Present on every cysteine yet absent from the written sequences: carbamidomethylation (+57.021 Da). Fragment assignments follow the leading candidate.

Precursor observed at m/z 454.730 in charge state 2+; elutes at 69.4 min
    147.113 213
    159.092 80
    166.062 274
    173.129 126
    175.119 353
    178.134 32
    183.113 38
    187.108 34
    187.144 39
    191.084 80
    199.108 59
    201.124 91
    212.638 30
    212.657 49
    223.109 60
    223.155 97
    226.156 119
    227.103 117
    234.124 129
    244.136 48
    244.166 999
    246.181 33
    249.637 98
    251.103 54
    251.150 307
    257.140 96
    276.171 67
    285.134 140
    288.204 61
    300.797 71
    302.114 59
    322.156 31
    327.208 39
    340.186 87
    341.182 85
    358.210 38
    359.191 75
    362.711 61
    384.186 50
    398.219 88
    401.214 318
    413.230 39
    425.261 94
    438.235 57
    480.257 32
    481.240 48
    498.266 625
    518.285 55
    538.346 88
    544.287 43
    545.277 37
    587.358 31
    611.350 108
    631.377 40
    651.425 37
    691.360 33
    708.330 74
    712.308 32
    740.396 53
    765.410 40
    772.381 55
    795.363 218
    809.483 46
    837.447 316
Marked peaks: y1 147.11 | W immonium 159.09 | a2 173.13 | b2-H2O 183.11 | b2 201.12 | y2-H2O 226.16 | y2 244.17 | y3-H2O 341.18 | y3 359.19 | y4 545.28 | y5 708.33 | y6 795.36
Call: ISYWDPK (0.99)
Modifications: none
Formula: C44H61N9O12
Monoisotopic mass: 907.4440 Da
Explained intensity: 30%
Measured neutral mass: 907.445 Da
Likely interfering peptide: IHFKPELPPER, 3+, precursor 454.92. Ions: y1 175.12 | b2 251.15 | b3 398.22 | y3 401.21 | y4 498.27 | y5 611.35 | y6 740.40 | y7 837.45

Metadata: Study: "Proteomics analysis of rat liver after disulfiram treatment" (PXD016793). The sample was taken from Rattus norvegicus. The sample: strain: Sprague-Dawley; material: liver; treatment: none (standard diet alone); dose: 0 mg/kg body weight; medium: standard diet; time: 12 weeks. Cleavage enzyme: trypsin. MS2 spectra: HCD, acquired on Q Exactive.